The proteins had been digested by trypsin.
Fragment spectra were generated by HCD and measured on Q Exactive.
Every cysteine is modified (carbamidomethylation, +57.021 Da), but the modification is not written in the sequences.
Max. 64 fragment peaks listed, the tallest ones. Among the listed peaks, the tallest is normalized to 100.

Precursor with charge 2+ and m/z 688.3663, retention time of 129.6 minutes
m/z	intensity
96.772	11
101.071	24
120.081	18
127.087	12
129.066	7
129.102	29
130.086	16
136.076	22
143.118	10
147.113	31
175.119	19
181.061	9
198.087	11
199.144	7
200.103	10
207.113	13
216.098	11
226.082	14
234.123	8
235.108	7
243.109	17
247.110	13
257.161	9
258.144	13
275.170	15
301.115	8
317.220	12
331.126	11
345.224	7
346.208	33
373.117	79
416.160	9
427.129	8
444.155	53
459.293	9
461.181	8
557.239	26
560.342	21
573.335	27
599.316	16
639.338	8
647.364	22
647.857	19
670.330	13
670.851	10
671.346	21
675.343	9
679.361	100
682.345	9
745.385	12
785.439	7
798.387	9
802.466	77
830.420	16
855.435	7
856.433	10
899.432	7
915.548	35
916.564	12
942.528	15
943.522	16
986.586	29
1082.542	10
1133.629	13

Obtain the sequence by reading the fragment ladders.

Neutral mass 1374.718 Da (precursor m/z 688.3663, 2+).

We read the y series from the C-terminus, starting from water plus a proton (19.018):
y1 147.113: +128.095 = K
y2 275.170: +128.057 = Q
y3 346.208: +71.038 = A
y4 459.293: +113.085 = L/I
y5 560.342: +101.049 = T
y7 802.466: +242.124 = a gap that could be E + L/I, or K + N
y8 915.548: +113.082 = L/I
y9 986.586: +71.038 = A
y10 1133.629: +147.043 = M(+15.99)
Spacing between the final y ion and MH+: 242.10 = a gap that could be N + Q

The b-ion series, read from the N-terminus, with a start of 1.007 (one proton):
b2 243.109: +242.102 = a gap that could be N + Q
b4 461.181: +218.072 = a gap that could be A + M(+15.99), or M + S

Together the steps give <242.102>M[Oxidation]AL<242.124>TLAQK, with each open stretch written as its mass. Mass does not tell L from I, so L stands for either.

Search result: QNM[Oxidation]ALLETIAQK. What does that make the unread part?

242.102 Da is QN, whose residues add up to 242.102.
242.124 Da is LE, whose residues add up to 242.127.
Peptide mass: 1374.718 Da (calculated).

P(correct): 0.99
Fragment annotation: 679.361 -> precursor-H2O^2 | 373.117 -> b3-NH3 | 802.466 -> y7 | 444.155 -> b4-NH3 | 915.548 -> y8 | 346.208 -> y3 | 147.113 -> y1 | 129.102 -> y1-H2O | 986.586 -> y9 | 557.239 -> b5-NH3 | 101.071 -> a1 | 560.342 -> y5 | 243.109 -> b2 | 130.086 -> y1-NH3 | 275.170 -> y2 | 226.082 -> b2-NH3 | 1133.629 -> y10 | 670.330 -> b6-NH3 | 258.144 -> y2-NH3 | 200.103 -> int(AQ) | 798.387 -> b7-H2O | 459.293 -> y4 | 257.161 -> y2-H2O | 461.181 -> b4 | 899.432 -> b8-H2O | 785.439 -> y7-NH3